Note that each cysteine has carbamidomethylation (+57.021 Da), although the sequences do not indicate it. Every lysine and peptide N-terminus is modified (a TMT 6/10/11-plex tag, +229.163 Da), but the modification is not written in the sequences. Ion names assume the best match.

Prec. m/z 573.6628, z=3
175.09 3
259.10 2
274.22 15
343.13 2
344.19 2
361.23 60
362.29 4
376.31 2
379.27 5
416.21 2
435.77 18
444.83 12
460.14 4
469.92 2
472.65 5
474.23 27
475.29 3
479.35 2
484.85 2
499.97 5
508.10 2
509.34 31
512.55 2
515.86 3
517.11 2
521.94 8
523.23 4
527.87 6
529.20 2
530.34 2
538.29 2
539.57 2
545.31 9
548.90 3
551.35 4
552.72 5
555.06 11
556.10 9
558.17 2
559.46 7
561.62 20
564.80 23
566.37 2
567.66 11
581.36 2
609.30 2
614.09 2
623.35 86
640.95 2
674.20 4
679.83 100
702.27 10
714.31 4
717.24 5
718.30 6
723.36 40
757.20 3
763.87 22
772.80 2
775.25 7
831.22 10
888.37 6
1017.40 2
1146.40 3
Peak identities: y(1) +R 175.09; y(2) +V 274.22; y(3) +S 361.23; y(4) +L 474.23; y(6) +EV 702.27; y(7) +E 831.22; y(7)^2 416.21; y(8)^2 +L 472.65; y(9)^2 +T 523.23; b(2) +TE 460.14; b(4) +LT 674.20; b(5) +T 775.25; b(6) +L 888.37; b(6)^2 444.83; b(7) +E 1017.40; b(7)^2 509.34; b(9)^2 +EV 623.35; b(10)^2 +L 679.83; b(11)^2 +S 723.36; b(5)-H2O 757.20; b(6)-H2O^2 435.77; b(11)-H2O^2 714.31; b(12)-H2O^2 763.87; a(3) 545.31; b(3)-H2O or y(5)-H2O 555.06; b(8)-H2O^2 or y(10)-H2O^2 564.80; prec-H2O^3 567.66; y(3)+i 362.29; y(4)+i 475.29
Candidate peptides:
* TELTTLEEVLSVR [0.99]
Mods: only the fixed ones
Monoisotopic mass: 1717.9665 Da
Mass error: +0.1 ppm
Organism: Mus musculus
Neutral mass: 1717.967 Da
Order not shown by the fragments: T1-E2, L3-T4, E8-V9

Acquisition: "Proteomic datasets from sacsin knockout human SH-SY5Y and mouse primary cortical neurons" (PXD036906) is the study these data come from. This sample is of Mus musculus origin. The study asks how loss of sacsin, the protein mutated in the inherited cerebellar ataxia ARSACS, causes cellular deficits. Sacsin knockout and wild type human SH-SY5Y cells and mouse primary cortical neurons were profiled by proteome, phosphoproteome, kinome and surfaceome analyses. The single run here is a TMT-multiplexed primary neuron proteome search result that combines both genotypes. Digestion enzyme: trypsin. Fragmentation technique: CID. Fragment m/z values are accurate only to about 0.5.